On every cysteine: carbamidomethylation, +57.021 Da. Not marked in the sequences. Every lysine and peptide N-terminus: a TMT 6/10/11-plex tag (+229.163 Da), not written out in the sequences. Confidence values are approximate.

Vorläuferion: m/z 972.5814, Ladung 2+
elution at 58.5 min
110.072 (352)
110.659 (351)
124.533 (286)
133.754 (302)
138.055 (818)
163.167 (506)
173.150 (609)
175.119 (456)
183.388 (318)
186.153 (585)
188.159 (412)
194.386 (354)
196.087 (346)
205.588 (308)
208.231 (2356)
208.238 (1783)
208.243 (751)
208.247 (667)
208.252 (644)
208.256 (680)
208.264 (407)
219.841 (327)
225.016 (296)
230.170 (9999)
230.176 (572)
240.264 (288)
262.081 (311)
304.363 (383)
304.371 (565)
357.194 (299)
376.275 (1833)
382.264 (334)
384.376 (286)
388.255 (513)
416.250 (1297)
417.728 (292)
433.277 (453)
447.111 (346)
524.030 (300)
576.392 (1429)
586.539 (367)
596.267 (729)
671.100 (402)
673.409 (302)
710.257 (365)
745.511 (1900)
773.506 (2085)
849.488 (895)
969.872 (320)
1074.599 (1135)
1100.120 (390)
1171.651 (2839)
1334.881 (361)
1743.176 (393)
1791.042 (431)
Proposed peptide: WKPPQGTDSIK, 99%
Modified residues: only the fixed ones | Formula: C81[13C]12H149N18[15N]3O23 | Theoretical neutral mass: 1943.1449 Da | Precursor mass error: +1.7 ppm | Matched intensity: 54% | Backbone bonds with an ion: 6 of 10
Fragment assignments: 376.28 y1, 576.39 y3, 849.49 y6, 1074.60 y8, 1171.65 y9, 416.25 b1, 773.51 b2, 673.41 y4-H2O, 388.26 a1, 745.51 a2, 596.27 internal-PPQGTD, 230.17 tag ion

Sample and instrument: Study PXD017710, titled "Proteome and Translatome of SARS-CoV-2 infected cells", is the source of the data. In terms of species, the sample is from Homo sapiens. Sample details: run type: fraction series; material: cells; fraction: 7. Proteins were cut into peptides with trypsin. The spectra come from Q Exactive HF, and fragmentation was by HCD.